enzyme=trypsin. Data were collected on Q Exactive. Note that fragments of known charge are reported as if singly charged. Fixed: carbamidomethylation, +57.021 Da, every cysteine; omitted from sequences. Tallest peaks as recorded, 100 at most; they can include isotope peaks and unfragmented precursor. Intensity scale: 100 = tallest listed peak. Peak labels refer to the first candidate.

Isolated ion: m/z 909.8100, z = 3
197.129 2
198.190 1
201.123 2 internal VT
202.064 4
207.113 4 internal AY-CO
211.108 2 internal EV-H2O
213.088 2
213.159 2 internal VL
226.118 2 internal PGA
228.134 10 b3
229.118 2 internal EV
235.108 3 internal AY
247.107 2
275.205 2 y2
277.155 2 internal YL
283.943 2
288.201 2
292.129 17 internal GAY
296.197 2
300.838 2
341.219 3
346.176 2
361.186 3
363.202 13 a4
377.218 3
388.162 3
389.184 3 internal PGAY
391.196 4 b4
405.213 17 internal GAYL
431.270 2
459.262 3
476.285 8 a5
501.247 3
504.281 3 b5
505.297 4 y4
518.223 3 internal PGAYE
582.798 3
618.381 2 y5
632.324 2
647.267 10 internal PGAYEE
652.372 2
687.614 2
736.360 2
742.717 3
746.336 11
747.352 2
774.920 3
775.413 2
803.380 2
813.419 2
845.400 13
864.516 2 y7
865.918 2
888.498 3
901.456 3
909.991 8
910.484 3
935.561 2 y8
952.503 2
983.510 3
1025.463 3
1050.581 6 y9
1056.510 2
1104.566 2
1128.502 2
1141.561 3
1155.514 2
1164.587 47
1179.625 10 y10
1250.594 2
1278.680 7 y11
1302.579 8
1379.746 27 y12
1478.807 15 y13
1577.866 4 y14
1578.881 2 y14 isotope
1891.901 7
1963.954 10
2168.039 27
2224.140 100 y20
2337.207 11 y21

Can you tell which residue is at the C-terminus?
Lysine (K)

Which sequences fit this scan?
VGAYLPGAYEEVVTVEDAFVLTEKK
Match confidence: 0.99
Not ruled out: none in contention

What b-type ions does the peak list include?
b3, b4 and b5.

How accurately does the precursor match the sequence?
theoretical_mz=909.8091; error=+1.0 ppm.

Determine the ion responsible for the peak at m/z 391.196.
The peak at m/z 391.196 belongs to b4, i.e. the first 4 residues (VGAY), charge 1+.

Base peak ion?
Ion: y20. m/z: 2224.140. Corresponds to the last 20 residues (PGAYEEVVTVEDAFVLTEKK), charge 1+.